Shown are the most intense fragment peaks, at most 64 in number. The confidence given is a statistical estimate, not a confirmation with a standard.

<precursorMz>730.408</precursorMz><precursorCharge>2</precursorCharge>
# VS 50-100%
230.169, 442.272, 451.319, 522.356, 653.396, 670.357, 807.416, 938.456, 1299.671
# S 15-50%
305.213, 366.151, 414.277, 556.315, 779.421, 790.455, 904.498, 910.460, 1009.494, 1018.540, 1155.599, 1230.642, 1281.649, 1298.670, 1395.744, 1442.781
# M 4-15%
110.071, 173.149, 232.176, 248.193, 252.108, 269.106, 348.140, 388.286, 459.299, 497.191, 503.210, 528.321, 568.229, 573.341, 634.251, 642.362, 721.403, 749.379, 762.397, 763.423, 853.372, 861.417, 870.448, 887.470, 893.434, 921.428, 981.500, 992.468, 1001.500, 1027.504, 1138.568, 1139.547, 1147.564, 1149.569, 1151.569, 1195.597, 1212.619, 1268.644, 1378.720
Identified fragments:
y1 +K[TMTpro]	451.319
y2 +A	522.356
y3 +M	653.396
y4 +H	790.455
y5 +N	904.498
y6 +N	1018.540
b1 +[TMTpro]-H	442.272
b2 +N	556.315
b3 +N	670.357
b4 +H	807.416
b5 +M	938.456
b6 +A	1009.494
y5-NH3	887.470
b5-NH3	921.428
b6-NH3	992.468
a1	414.277
a2	528.321
a3	642.362
a4	779.421
a5	910.460
a6	981.500
precursor-H2O(2+)	721.403
NH internal	252.108
HM internal	269.106
NNH internal	366.151
NNHM internal	497.191
immonium H	110.071
whole tag	305.213
Peptide matches:
* [TMTpro]-HNNHMAK[TMTpro] | confident
Share of listed intensity explained: 66%
Bond coverage: 6 of 6
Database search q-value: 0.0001
Neutral mass: 1458.801 Da
Residues the ladder does not order: none

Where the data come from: The sample was obtained from Mus musculus. Sample details: strain: C57BL/6J; genotype: wild type; mixed in run: ages 6, 15, 24 and 30 months. Cleaved with trypsin. The instrument was Orbitrap Fusion Lumos.